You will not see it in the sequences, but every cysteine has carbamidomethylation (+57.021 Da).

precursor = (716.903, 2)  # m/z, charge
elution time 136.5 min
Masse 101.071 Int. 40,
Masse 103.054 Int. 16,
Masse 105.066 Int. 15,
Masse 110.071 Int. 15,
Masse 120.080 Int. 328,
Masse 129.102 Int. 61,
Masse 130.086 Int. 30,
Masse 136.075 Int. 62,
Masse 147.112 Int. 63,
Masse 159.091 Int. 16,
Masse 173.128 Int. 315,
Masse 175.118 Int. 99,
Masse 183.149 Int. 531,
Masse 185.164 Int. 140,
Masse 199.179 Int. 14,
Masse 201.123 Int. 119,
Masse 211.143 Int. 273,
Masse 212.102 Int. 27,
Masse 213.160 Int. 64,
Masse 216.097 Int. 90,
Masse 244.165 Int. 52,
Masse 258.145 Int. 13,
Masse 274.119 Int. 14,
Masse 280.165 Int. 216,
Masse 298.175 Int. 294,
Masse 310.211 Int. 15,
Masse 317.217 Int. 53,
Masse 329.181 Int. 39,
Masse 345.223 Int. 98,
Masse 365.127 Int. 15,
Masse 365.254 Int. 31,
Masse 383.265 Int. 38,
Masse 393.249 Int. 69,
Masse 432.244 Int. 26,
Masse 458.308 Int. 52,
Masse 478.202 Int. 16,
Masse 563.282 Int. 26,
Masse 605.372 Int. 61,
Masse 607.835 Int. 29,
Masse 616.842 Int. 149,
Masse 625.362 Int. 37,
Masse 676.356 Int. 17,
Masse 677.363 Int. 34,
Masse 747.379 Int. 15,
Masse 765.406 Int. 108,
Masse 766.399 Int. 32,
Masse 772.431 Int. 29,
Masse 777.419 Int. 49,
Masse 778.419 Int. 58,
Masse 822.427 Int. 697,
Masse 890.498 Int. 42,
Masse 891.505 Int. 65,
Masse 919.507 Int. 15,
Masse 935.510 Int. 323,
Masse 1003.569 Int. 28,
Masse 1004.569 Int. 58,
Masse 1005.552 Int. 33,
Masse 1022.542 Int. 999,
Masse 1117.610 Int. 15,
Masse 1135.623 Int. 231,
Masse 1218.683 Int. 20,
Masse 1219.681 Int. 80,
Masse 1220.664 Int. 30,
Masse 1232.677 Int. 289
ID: SLPLSIGCFIGLR (almost certain)
Formula: C65H109N17O17S; Theoretical neutral mass: 1431.7908 Da; Explained intensity: 77%; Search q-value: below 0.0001; From protein: OCIA domain-containing protein (MEDL_19225, A0A8S3R6L1); Location: 71-83; Precursor neutral mass: 1431.791 Da; Order not shown by the fragments: S1-L2, G11-L12
Fragment assignments:
120.080 Imm-F
173.128 a2
175.118 y1
183.149 internal LP-CO
201.123 b2
211.143 internal LP
258.145 internal SIG
280.165 b3-H2O
298.175 b3
345.223 y3
365.127 internal GCF
393.249 b4-H2O
458.308 y4
605.372 y5
607.835 y11-H2O²⁺
616.842 y11²⁺
765.406 y6
822.427 y7
935.510 y8
1022.542 y9
1117.610 y10-H2O
1135.623 y10
1232.677 y11

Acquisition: Source species: Mytilus edulis. Conditions of this sample: material: digestive gland mitochondria; extract: phosphoprotein enrichment; treatment: normoxic control. The protease used was trypsin. Mass spectrometer used: Q Exactive.